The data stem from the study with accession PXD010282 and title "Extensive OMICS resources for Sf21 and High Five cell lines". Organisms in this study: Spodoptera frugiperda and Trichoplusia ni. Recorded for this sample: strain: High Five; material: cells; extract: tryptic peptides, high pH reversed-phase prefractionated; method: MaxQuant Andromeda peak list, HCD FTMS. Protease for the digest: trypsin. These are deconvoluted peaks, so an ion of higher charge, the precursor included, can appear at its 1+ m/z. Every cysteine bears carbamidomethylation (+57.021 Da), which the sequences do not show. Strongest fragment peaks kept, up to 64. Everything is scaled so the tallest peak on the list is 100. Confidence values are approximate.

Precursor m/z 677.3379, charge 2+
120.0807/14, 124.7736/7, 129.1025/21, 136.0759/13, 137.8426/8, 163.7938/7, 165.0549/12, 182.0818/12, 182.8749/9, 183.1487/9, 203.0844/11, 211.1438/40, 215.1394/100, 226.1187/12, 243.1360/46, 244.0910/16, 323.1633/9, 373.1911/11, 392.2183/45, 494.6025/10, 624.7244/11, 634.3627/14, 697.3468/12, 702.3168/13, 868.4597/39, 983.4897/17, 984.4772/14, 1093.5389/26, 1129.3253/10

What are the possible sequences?
  LEQDSFNKPLY	very strong

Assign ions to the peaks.
182.0818,y1
392.2183,y3
634.3627,y5
868.4597,y7
983.4897,y8
243.1360,b2
1093.5389,y9-H2O
702.3168,b6-H2O
215.1394,a2
183.1487,PL-CO internal
211.1438,PL internal
120.0807,imm F
136.0759,imm Y

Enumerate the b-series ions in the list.
b2.

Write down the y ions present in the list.
y1, y3, y5, y7 and y8.

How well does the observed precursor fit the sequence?
The theoretical value, m/z 677.3379, yields a relative error of 0.0 ppm.

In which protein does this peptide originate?
NADH dehydrogenase [ubiquinone] 1 alpha subcomplex assembly factor 3 (LOC113507461, A0A7E5X117, Trichoplusia ni), residues 179 to 189.